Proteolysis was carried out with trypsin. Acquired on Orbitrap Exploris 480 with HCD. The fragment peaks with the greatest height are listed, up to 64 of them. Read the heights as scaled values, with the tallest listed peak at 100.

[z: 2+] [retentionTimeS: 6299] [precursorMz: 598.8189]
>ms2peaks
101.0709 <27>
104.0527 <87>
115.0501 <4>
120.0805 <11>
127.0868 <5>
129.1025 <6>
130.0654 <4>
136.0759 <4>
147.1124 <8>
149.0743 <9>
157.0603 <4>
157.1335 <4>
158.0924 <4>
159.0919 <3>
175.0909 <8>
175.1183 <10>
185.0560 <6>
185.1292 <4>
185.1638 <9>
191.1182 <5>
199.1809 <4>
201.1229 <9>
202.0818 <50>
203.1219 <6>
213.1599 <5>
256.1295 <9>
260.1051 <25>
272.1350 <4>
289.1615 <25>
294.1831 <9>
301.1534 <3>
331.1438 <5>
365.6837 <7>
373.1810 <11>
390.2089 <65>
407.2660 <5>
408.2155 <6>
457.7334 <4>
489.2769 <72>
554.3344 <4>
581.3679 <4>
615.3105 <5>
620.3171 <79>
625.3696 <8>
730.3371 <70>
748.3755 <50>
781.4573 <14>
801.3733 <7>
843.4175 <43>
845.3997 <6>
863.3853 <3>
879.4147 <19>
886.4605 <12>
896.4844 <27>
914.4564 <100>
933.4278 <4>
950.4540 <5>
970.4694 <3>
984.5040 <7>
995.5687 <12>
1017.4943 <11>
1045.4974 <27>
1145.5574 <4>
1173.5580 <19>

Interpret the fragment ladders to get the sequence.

Given a precursor m/z of 598.8189 and a charge of 2+, the neutral mass equals 1195.623 Da.

y series, C-terminal end first, starting from the mass of water plus a proton (19.018):
y1 147.1124: +128.0946 = K
y2 294.1831: +147.0707 = F
y3 407.2660: +113.0829 = L/I
y4 554.3344: +147.0684 = F
y5 625.3696: +71.0352 = A
y(n) 781.4573: +156.0877 = tentatively R, or G + V, order unknown
y(n) 896.4844: +115.0271 = D
y(n) 995.5687: +99.0843 = V
From the final y ion to the whole peptide (MH+): 201.06 = tentatively N + S, order unknown

In the b series, reading runs from the N-terminus and begins at a proton (1.007):
b2 202.0818: +201.0745 = tentatively N + S, order unknown
b3 301.1534: +99.0716 = V

Sequence with mass gaps: (201.0745 Da)VD(156.0877 Da)AFLFK. L is written for L/I.

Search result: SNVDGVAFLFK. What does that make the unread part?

201.0745: SN, 201.075 by calculation
156.0877: GV, 156.090 by calculation
Peptide mass: 1195.624 Da (calculated).

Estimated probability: 0.99
Annotation: 147.1124 (y1 +K), 294.1831 (y2 +F), 407.2660 (y3 +L), 554.3344 (y4 +F), 625.3696 (y5 +A), 781.4573 (y7 +GV), 896.4844 (y8 +D), 995.5687 (y9 +V), 202.0818 (b2 +SN), 301.1534 (b3 +V), 129.1025 (y1-H2O), 489.2769 (y9-H2O 2+), 185.0560 (b2-NH3), 120.0805 (imm. F)
Probable second peptide in the scan: SERLEDIAMQMVTGGR (3+, m/z 598.29): 175.1183 (y1), 289.1615 (y3), 373.1810 (b3), 390.2089 (y4), 615.3105 (b5), 620.3171 (y6), 730.3371 (b6), 748.3755 (y7), 843.4175 (b7), 879.4147 (y8), 914.4564 (b8), 950.4540 (y9), 1045.4974 (b9), 1173.5580 (b10)